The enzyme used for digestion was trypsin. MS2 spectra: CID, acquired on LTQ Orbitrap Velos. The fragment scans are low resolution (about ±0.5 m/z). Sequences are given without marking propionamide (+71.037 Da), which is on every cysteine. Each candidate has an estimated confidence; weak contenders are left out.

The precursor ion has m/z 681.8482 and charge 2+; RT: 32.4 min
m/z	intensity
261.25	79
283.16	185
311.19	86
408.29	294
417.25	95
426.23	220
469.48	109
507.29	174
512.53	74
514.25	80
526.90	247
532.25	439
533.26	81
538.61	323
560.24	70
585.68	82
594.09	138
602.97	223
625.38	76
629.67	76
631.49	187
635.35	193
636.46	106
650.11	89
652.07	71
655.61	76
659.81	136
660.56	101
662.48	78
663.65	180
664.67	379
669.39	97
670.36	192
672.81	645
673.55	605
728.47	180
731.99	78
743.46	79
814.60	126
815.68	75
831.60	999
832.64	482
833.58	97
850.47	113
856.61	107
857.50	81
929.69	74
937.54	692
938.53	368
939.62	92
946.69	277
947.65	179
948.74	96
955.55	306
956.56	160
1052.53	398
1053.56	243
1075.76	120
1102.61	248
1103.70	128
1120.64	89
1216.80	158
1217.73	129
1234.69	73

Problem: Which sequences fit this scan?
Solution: TGEEDPVKVFNK
Assignment confidence: confident, 99%
Also possible: n/a

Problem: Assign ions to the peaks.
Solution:
261.25  y2
408.29  y3
417.25  b4
507.29  y4
514.25  b5-H2O
532.25  b5
533.26  b5 isotope
538.61  y9++
602.97  y10++
631.49  y11++
635.35  y5
636.46  y5 isotope
672.81  p-H2O++
728.47  b7
831.60  y7
832.64  y7 isotope
856.61  b8
929.69  y8-NH3
937.54  b9-H2O
938.53  b9-H2O isotope
946.69  y8
947.65  y8 isotope
955.55  b9
956.56  b9 isotope
1075.76  y9
1102.61  b10
1103.70  b10 isotope

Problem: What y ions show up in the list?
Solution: y2, y3, y4, y5, y7, y8, y9, y10 and y11.

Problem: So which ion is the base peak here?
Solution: m/z 831.60 is y7: the last 7 residues (PVKVFNK), charge 1+.